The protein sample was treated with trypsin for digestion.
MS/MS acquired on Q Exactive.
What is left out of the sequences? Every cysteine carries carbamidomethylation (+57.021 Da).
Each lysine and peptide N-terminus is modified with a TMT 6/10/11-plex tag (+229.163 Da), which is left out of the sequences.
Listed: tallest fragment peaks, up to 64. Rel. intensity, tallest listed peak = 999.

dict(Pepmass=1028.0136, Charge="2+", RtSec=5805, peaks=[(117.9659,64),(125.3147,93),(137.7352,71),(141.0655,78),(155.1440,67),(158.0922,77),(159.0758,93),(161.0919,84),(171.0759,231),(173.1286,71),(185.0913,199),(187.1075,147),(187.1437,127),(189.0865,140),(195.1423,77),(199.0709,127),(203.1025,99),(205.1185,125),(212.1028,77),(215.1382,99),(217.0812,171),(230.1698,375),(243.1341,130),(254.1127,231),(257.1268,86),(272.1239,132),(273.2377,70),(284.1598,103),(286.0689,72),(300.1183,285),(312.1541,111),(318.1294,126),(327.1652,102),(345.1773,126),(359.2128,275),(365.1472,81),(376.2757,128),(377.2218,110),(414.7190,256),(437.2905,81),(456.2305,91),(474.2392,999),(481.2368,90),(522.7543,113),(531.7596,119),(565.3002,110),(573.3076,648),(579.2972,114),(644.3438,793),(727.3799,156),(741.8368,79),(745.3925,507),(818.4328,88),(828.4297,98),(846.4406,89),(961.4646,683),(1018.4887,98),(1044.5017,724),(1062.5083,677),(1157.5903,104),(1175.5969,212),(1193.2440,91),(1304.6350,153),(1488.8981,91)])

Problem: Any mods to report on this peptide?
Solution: Yes. Modification(s): deamidation on N2.

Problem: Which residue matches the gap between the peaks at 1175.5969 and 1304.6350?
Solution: Measured gap 129.0381 versus residue mass 129.0426: a match to glutamate (E).

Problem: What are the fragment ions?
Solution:
internal GT-18	141.0655
internal GT	159.0758
internal ST-28	161.0919
internal ST-18	171.0759
internal TT-18	185.0913
y2-18	187.1075
internal TL-28	187.1437
internal ST	189.0865
internal TD-18	199.0709
internal TT	203.1025
y2	205.1185
internal TL	215.1382
internal TD	217.0812
tag ion	230.1698
internal LE	243.1341
internal TTD-18	300.1183
internal TTD	318.1294
y4-18	345.1773
b1	359.2128
b2-18	456.2305
b2	474.2392
b3	573.3076
b4	644.3438
b5-18	727.3799
b5	745.3925
b6-18	828.4297
b6	846.4406
b7	961.4646
b8-18	1044.5017
b8	1062.5083
b9-18	1157.5903
b9	1175.5969
b10	1304.6350

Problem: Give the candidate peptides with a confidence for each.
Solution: EN[Deamidated]VATTDTLESTTVGTSV
Match confidence: very high, 99%

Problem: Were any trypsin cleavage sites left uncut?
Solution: Missed cleavages: none.

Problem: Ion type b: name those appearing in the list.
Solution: b1, b2, b3, b4, b5, b6, b7, b8, b9 and b10.

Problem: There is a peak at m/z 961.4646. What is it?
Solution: m/z 961.4646 is due to b7, that is, the first 7 residues (ENVATTD), charge 1+.